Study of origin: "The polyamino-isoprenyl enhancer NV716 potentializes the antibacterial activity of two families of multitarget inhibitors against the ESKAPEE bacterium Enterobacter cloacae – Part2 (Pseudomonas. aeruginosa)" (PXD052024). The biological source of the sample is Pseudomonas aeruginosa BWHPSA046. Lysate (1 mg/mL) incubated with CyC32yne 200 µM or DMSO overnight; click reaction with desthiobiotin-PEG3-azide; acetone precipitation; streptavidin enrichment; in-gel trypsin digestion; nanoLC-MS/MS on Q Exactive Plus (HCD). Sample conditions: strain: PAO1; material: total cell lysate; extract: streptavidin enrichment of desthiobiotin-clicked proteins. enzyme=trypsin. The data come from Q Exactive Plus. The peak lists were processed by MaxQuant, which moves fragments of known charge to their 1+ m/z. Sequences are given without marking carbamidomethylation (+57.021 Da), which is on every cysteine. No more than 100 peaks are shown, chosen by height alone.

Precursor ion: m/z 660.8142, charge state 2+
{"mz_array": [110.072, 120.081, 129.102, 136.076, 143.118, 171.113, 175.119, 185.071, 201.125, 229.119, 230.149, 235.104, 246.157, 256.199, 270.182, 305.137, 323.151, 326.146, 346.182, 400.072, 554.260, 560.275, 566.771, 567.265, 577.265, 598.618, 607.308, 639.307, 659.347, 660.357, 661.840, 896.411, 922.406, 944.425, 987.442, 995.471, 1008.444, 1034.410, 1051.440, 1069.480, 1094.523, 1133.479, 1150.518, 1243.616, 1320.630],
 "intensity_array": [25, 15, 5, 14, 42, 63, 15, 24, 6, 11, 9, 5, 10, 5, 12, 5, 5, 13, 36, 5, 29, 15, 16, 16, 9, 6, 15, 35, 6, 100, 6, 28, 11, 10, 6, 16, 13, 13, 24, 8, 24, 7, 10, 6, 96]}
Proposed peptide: AVVEEM[Oxidation]EK[Carbamyl]GGGR (0.40)
Peak annotations: a2 (143.118), b2 (171.113), y1 (175.119), b3 (270.182), y4 (346.182), y8 (922.406), y9-CH4SO (987.442), y9-NH3 (1034.410), y9 (1051.440), y10-NH3 (1133.479), y10 (1150.518), precursor (1320.630)